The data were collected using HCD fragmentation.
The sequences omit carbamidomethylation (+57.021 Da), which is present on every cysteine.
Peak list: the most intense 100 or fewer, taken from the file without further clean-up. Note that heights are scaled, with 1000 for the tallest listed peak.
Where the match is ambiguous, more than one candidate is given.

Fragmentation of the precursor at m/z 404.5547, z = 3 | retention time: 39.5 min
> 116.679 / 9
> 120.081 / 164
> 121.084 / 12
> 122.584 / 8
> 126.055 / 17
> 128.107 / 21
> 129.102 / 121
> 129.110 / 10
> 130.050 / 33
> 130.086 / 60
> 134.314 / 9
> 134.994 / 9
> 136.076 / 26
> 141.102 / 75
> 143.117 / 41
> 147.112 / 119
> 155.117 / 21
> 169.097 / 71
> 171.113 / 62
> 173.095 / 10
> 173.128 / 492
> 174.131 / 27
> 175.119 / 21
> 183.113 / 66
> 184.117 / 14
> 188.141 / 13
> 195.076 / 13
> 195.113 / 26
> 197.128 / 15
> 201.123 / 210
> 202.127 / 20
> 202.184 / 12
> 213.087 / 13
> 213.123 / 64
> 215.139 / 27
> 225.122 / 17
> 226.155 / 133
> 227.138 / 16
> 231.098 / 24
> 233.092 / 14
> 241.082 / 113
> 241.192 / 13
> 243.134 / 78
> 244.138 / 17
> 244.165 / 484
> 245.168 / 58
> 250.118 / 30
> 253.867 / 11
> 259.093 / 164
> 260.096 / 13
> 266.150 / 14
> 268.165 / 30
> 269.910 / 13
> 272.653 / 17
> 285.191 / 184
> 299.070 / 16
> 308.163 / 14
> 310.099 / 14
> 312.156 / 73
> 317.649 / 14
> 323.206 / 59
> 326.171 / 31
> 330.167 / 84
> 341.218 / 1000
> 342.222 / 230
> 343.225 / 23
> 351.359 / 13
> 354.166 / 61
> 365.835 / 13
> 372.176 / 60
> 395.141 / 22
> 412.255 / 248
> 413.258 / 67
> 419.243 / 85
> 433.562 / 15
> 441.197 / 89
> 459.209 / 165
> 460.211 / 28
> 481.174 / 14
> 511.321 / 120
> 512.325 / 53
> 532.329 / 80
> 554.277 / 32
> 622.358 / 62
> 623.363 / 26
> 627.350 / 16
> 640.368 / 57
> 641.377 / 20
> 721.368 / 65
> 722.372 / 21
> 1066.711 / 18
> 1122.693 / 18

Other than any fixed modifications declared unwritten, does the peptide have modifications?
No.

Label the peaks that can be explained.
y2^2 122.58
y1-H2O 129.10
y1-NH3 130.09
AP-CO internal 141.10
y1 147.11
AP internal 169.10
y3^2 171.11
a2 173.13
a2 M+1 174.13
b2-H2O 183.11
b2-H2O M+1 184.12
PP internal 195.11
b2 201.12
b2 M+1 202.13
IE-CO internal 215.14
IE-H2O internal 225.12
y2-H2O 226.16
y2-NH3 227.14
EE-CO internal 231.10
EE-H2O internal 241.08
IE internal 243.13
IE internal M+1 244.14
y2 244.17
y2 M+1 245.17
EE internal 259.09
EE internal M+1 260.10
APP internal 266.15
VAP internal 268.17
b3-H2O 312.16
y3-H2O 323.21
b3 330.17
y3 341.22
y3 M+1 342.22
y3 M+2 343.23
IEE-H2O internal 354.17
IEE internal 372.18
y4 412.26
y4 M+1 413.26
b4-H2O 441.20
b4 459.21
b4 M+1 460.21
y5 511.32
y5 M+1 512.33
b5-H2O 554.28
y6-H2O 622.36
y6-H2O M+1 623.36
y6 640.37
y6 M+1 641.38

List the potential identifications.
{"SIEEIEVAPPK": "confident, 99%"}